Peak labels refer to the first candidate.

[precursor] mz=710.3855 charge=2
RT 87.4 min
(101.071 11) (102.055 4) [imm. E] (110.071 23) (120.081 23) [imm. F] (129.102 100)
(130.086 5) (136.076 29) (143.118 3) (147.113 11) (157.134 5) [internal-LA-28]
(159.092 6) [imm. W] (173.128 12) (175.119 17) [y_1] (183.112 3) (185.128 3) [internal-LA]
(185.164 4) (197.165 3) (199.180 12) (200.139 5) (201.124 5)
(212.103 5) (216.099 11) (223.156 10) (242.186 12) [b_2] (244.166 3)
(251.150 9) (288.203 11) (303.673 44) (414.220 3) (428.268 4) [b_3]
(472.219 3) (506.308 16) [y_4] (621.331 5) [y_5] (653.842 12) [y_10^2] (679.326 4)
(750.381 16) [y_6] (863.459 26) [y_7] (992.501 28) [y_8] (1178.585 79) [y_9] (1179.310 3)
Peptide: IKWELEDLAFR [99%]
Chemical formula: C67H102N16O18; Theoretical neutral mass: 1418.7558 Da; Precursor mass error: +0.5 ppm; Bond coverage: 8 of 10; Precursor neutral mass: 1418.756 Da; Stretches of unproven order: L8-F10

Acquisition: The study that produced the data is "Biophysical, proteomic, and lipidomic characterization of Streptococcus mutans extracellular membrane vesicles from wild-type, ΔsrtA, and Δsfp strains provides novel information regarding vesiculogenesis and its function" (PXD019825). Sample: Streptococcus mutans serotype C. Digestion: trypsin. Acquisition was done on Q Exactive HF.